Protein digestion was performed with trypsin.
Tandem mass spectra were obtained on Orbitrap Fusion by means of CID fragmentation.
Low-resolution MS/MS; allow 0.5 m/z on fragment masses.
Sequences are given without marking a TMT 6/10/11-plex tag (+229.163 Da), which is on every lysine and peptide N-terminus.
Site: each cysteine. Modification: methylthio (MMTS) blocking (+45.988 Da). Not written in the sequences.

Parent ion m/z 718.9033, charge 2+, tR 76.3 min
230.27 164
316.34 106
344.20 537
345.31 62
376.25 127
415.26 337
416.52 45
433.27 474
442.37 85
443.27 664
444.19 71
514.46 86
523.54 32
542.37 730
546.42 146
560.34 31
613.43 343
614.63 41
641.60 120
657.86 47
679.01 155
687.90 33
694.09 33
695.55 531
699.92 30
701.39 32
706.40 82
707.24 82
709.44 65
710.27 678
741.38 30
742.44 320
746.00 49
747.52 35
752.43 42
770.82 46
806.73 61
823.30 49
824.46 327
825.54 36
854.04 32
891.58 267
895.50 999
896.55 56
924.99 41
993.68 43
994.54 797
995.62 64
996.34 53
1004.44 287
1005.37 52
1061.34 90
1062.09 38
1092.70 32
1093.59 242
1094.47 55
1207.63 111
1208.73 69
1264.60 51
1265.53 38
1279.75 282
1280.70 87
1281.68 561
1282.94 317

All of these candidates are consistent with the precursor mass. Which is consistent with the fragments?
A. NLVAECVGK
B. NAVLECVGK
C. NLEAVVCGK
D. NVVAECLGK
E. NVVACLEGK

D, NVVAECLGK. Matched b and y ions: 6 for A, 8 for B, 7 for C, 16 for D and 12 for E.

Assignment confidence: very strong
Fragment matches:
376.25,y1 +K
433.27,y2 +G
546.42,y3 +L
695.55,y4 +C
824.46,y5 +E
895.50,y6 +A
994.54,y7 +V
1093.59,y8 +V
344.20,b1 +N
443.27,b2 +V
542.37,b3 +V
613.43,b4 +A
742.44,b5 +E
891.58,b6 +C
1004.44,b7 +L
316.34,a1
415.26,a2
514.46,a3
710.27,prec-H2O 2+
444.19,b2 M+1
614.63,b4 M+1
825.54,y5 M+1
896.55,y6 M+1
995.62,y7 M+1
1005.37,b7 M+1
1094.47,y8 M+1